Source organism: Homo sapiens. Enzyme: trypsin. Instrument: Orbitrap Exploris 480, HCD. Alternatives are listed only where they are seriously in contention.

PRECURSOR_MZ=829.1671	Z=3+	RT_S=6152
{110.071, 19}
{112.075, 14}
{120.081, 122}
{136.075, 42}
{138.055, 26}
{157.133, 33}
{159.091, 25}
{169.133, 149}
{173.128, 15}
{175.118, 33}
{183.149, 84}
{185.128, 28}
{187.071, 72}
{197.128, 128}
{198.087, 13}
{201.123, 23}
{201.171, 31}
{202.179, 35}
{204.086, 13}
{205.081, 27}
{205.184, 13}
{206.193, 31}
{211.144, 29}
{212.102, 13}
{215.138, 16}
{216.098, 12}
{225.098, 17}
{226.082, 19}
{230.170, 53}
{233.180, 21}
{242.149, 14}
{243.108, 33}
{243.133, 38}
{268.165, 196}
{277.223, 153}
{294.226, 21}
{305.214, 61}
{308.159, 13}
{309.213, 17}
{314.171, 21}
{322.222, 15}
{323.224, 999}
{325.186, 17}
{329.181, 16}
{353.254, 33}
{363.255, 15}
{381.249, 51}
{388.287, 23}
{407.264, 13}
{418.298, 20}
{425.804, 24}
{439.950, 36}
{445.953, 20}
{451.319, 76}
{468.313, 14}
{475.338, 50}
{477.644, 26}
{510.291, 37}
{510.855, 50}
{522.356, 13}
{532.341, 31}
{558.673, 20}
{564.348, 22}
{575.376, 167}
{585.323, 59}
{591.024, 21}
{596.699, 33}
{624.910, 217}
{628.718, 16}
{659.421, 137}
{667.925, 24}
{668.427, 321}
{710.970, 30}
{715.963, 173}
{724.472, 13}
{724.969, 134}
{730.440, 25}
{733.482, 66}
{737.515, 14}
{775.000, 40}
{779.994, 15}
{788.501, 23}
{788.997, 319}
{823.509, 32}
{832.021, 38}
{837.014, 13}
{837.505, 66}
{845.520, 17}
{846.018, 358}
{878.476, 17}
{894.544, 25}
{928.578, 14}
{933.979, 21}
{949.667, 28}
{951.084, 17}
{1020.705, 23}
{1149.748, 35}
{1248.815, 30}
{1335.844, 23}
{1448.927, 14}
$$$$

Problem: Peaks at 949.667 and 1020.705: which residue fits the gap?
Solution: Peak-to-peak difference 71.038; matches alanine (A), residue mass 71.037.

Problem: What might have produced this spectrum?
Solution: [TMTpro]-K[TMTpro]LVAEVSLQNPLPVALEG [very high, 99%]

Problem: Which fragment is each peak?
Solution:
m/z 205.081: y2 +EG
m/z 585.323: y6
m/z 737.515: b1 +[TMTpro]-K[TMTpro]
m/z 425.804: b2²⁺ +L
m/z 949.667: b3 +V
m/z 475.338: b3²⁺
m/z 1020.705: b4 +A
m/z 510.855: b4²⁺
m/z 1149.748: b5 +E
m/z 575.376: b5²⁺
m/z 1248.815: b6 +V
m/z 624.910: b6²⁺
m/z 1335.844: b7 +S
m/z 668.427: b7²⁺
m/z 1448.927: b8 +L
m/z 724.969: b8²⁺
m/z 788.997: b9²⁺ +Q
m/z 846.018: b10²⁺ +N
m/z 894.544: b11²⁺ +P
m/z 951.084: b12²⁺ +L
m/z 187.071: y2-H2O
m/z 659.421: b7-H2O²⁺
m/z 715.963: b8-H2O²⁺
m/z 779.994: b9-H2O²⁺
m/z 837.014: b10-H2O²⁺
m/z 837.505: b10-NH3²⁺
m/z 157.133: internal-AL-CO
m/z 169.133: internal-PV-CO
m/z 173.128: internal-SL-CO
m/z 183.149: internal-PL-CO
m/z 185.128: internal-AL
m/z 197.128: internal-PV
m/z 201.123: internal-SL
m/z 211.144: internal-PL
m/z 212.102: internal-NP
m/z 215.138: internal-LE-CO
m/z 242.149: internal-LQ
m/z 243.108: internal-QN
m/z 243.133: internal-LE
m/z 268.165: internal-PVA
m/z 314.171: internal-ALE
m/z 325.186: internal-NPL
m/z 329.181: internal-SLQ
m/z 381.249: internal-LPVA
m/z 407.264: internal-PLPV
m/z 510.291: internal-PVALE
m/z 305.214: whole tag

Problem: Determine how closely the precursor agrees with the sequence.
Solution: By calculation the m/z is 829.1677, which means an error of -0.7 ppm.

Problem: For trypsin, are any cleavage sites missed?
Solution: Yes; the enzyme missed 1, after K1.

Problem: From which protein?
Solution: Protein-glutamine gamma-glutamyltransferase 2 (TGM2, P21980), residues 602 to 619.